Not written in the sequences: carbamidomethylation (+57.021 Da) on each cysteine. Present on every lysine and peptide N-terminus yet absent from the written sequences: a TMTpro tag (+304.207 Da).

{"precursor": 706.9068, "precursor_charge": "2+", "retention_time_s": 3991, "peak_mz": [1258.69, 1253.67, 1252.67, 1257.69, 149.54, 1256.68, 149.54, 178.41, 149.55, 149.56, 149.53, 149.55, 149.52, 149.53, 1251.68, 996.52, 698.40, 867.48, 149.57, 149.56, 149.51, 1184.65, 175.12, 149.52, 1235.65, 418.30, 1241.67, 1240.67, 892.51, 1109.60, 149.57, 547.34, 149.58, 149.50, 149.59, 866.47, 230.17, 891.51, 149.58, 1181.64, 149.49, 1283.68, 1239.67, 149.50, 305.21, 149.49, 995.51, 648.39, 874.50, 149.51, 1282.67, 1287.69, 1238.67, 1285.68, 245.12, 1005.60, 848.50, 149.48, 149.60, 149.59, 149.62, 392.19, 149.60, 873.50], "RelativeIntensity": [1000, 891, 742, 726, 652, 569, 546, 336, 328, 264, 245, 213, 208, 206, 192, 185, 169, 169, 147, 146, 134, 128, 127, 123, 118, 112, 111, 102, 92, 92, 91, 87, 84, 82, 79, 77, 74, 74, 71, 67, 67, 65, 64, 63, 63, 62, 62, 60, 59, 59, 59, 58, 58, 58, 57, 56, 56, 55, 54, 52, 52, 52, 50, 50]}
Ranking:
* LETVGSIFSR, probability 90%
Mods: only the fixed ones; Molecular formula: C57[13C]7H106N14[15N]2O19; Calculated mass: 1411.7996 Da; Precursor mass error: -0.4 ppm; Share of listed intensity explained: 7%; Cleavages seen: 5 of 9; Organism: Homo sapiens; Measured neutral mass: 1411.799 Da
Matched peaks:
| m/z | ion |
|---|---|
| 175.12 | y1 |
| 866.47 | y8 |
| 995.51 | y9 |
| 418.30 | b1 |
| 547.34 | b2 |
| 648.39 | b3 |
| 891.51 | b6 |
| 245.12 | y2-NH3 |
| 392.19 | y3-NH3 |
| 873.50 | b6-H2O |
| 305.21 | tag ion |

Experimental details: The sample was sourced from Homo sapiens. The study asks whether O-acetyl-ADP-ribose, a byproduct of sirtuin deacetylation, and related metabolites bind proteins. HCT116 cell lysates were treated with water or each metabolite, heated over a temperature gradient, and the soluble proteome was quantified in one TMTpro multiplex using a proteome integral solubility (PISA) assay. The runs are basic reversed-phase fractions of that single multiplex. Sample conditions: strain: HCT116; material: cell lysate; extract: soluble fraction after 48-58 °C heat gradient; multiplexed treatments: water control, O-acetyl-ADP-ribose, ADP-ribose, nicotinamide, NAD, AMP (1 mM each). The digestion used trypsin. The measurements used Orbitrap Fusion Lumos as the mass spectrometer and HCD for fragmentation.